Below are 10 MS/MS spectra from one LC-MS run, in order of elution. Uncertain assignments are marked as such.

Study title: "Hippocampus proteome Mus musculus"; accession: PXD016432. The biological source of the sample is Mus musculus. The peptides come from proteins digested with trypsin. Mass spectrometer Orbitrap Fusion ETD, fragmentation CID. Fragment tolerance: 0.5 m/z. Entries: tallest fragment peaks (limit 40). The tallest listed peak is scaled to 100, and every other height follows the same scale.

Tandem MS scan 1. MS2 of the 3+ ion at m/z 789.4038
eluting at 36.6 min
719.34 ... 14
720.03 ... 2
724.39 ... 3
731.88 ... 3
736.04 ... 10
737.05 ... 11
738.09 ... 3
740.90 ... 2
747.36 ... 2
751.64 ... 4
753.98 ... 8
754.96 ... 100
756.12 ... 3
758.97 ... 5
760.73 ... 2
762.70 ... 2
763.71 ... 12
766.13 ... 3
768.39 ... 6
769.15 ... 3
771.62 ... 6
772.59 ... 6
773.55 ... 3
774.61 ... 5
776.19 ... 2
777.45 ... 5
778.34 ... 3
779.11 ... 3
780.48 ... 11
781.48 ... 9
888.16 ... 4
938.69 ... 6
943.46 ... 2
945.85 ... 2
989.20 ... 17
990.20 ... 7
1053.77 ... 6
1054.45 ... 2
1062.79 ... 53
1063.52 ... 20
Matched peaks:
ion	m/z
y20²⁺	1062.79
y19²⁺	989.20
Peptide: [Carbamidomethyl]-GKFTTSDVAAIETDKEGVQNAK (prob. 35%); else none of these (prob. 65%)

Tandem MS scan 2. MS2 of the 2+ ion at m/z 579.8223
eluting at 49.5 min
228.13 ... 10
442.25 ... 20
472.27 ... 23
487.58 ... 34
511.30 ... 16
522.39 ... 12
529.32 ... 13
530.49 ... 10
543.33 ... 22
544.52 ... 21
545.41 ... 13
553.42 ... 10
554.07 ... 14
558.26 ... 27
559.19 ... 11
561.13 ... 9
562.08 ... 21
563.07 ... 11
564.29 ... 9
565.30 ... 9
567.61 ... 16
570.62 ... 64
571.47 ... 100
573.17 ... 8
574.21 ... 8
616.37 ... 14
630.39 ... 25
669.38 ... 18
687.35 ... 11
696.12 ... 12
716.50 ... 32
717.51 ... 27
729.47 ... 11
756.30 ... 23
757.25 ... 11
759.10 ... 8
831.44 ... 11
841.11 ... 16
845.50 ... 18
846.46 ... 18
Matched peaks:
ion	m/z
precursor-H2O²⁺	570.62
y6	630.39
y4	472.27
y5	543.33
b7-H2O	669.38
b5-H2O	511.30
b6	616.37
b5	529.32
y7	729.47
b7	687.35
b2	228.13
Peptide: [Carbamyl]-LATTVSAPDLK (prob. 85%); else none of these (prob. 15%)

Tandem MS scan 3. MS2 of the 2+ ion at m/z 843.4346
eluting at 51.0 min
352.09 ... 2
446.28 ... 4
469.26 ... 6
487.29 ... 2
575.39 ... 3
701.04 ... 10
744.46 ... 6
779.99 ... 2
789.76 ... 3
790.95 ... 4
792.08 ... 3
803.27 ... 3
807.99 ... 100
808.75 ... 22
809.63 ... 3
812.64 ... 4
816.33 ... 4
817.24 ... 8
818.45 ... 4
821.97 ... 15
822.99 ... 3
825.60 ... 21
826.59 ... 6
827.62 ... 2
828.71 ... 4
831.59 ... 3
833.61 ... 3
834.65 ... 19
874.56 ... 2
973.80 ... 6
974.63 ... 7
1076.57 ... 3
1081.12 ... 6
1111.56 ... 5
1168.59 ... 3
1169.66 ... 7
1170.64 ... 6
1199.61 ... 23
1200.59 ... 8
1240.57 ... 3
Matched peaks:
ion	m/z
y11	1199.61
precursor-H2O²⁺	834.65
y11+i	1200.59
b5-H2O	469.26
b11	1111.56
y4	446.28
b12	1240.57
y5	575.39
b5	487.29
y8	874.56
Peptide: [Carbamyl]-GLSSVPEVAEVEPTTK (prob. 40%); else none of these (prob. 60%)

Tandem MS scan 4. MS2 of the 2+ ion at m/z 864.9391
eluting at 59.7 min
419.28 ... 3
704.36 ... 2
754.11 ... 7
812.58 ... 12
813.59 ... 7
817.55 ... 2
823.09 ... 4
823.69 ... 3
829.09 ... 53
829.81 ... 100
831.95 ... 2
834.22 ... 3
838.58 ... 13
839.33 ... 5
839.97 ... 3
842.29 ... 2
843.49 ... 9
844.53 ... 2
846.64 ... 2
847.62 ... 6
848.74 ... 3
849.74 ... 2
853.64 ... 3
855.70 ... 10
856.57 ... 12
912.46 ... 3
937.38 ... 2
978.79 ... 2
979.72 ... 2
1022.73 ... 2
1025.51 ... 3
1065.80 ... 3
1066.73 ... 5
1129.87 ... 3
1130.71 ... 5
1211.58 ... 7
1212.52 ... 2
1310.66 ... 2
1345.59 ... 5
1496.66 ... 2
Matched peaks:
ion	m/z
precursor-H2O²⁺	855.70
y9	1211.58
y8	1025.51
y7	912.46
b3	419.28
y9+i	1212.52
b6	817.55
b5	704.36
y10	1310.66
Peptide: [Carbamidomethyl]-TFLVWINEEDHLR (prob. 35%); else none of these (prob. 65%)

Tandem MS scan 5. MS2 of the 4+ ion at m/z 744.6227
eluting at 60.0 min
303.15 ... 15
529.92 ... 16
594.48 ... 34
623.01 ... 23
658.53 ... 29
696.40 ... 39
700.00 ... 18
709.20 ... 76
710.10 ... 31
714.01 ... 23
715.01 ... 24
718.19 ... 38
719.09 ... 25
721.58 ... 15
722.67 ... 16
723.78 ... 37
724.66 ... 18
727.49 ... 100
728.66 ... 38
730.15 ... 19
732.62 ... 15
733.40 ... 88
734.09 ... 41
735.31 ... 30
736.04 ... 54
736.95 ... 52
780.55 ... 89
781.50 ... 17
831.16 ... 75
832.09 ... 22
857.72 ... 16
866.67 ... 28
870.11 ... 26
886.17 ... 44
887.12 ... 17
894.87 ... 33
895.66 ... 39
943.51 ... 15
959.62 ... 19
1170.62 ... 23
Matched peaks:
ion	m/z
y14²⁺	780.55
b14²⁺	709.20
y15²⁺	831.16
b11²⁺	594.48
y17²⁺	894.87
b13²⁺	658.53
y16²⁺	866.67
b12²⁺	623.01
b11-NH3	1170.62
y18²⁺	959.62
b14-H2O²⁺	700.00
b10²⁺	529.92
b9	943.51
Peptide: RLSLESEGAN[Deamidated]EGATAAPELSALEEAFRR (prob. 55%); else none of these (prob. 45%)

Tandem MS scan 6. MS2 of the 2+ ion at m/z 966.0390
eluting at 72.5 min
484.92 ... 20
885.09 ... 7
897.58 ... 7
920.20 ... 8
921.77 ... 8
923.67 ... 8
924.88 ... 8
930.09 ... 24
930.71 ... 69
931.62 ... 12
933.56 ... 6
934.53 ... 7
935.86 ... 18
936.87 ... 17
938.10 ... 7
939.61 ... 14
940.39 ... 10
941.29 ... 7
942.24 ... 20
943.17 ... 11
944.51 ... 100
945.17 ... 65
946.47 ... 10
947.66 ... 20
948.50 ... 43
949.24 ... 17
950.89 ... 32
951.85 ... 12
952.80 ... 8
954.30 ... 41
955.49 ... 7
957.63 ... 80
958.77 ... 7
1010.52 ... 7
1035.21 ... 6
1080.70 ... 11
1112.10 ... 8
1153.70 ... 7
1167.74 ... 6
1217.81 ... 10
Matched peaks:
ion	m/z
y8²⁺	484.92
b8-NH3	946.47
y10-NH3	1153.70
Peptide: [Carbamyl]-FLSQIESDRLALLQVR (prob. 35%); else none of these (prob. 65%)

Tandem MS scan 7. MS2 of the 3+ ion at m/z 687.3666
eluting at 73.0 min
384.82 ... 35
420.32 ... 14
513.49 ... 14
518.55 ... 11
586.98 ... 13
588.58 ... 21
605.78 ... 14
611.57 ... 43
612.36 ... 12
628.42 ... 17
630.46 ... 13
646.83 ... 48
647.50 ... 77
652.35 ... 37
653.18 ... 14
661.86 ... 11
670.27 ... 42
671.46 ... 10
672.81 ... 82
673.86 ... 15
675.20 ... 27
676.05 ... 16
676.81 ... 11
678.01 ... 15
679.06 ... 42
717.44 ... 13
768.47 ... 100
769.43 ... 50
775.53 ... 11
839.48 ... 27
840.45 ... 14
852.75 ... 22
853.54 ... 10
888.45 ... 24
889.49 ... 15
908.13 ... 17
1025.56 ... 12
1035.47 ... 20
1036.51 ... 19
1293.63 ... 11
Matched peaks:
ion	m/z
y7	768.47
y7+i	769.43
b10²⁺	646.83
b9²⁺	611.57
y7²⁺	384.82
y8	839.48
b7	888.45
b14²⁺	852.75
b8	1035.47
b5	628.42
b7+i	889.49
y8²⁺	420.32
y9²⁺	513.49
y8+i	840.45
y10²⁺	586.98
y9	1025.56
b8²⁺	518.55
b6	775.53
Peptide: [Carbamyl]-KEDLVFIFWAPENAPLK (prob. 75%); else none of these (prob. 25%)

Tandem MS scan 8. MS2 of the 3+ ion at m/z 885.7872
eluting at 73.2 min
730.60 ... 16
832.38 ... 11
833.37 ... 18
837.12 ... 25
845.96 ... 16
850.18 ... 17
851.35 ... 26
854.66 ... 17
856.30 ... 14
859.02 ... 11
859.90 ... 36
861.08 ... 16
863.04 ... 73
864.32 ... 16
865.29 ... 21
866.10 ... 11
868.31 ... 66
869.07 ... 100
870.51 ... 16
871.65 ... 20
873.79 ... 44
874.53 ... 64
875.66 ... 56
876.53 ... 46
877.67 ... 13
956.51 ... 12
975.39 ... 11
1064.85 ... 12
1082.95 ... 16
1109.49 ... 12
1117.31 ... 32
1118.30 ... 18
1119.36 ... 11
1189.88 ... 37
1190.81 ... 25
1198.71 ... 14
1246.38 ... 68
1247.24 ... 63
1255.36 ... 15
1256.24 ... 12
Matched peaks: no ion series assigned
Peptide: no peptide assigned

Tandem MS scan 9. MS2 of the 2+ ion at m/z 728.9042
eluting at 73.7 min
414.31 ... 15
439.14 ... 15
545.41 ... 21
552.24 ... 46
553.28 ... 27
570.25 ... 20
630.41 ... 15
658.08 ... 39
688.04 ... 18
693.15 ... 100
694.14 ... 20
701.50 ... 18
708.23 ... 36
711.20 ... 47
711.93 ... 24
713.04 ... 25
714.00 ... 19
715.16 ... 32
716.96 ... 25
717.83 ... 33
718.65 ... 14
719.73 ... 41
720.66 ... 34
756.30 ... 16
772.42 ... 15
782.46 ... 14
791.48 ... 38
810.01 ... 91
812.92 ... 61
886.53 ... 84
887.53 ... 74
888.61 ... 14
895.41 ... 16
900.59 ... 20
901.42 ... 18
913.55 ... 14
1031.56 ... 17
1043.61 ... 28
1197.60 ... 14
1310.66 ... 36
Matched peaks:
ion	m/z
precursor-H2O²⁺	719.73
y12²⁺	658.08
b12	1310.66
y9	1043.61
y6	701.50
b7	756.30
b4	414.31
y5	630.41
b11	1197.60
Peptide: [Carbamyl]-VTAVNDIAEQLLK (prob. 85%); else none of these (prob. 15%)

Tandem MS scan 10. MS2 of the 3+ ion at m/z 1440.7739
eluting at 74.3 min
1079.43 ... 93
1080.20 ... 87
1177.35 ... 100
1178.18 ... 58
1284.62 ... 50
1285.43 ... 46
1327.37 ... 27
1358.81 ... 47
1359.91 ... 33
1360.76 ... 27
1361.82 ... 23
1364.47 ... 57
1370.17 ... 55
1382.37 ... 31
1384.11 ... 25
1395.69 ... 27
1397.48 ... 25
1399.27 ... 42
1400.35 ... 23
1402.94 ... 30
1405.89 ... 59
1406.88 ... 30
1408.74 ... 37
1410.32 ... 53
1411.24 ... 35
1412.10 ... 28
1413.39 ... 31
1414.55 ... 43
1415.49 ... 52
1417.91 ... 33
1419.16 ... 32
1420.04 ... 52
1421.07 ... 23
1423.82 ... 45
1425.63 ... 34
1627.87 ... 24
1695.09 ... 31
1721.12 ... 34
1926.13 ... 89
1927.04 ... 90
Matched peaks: no ion series assigned
Peptide: unidentified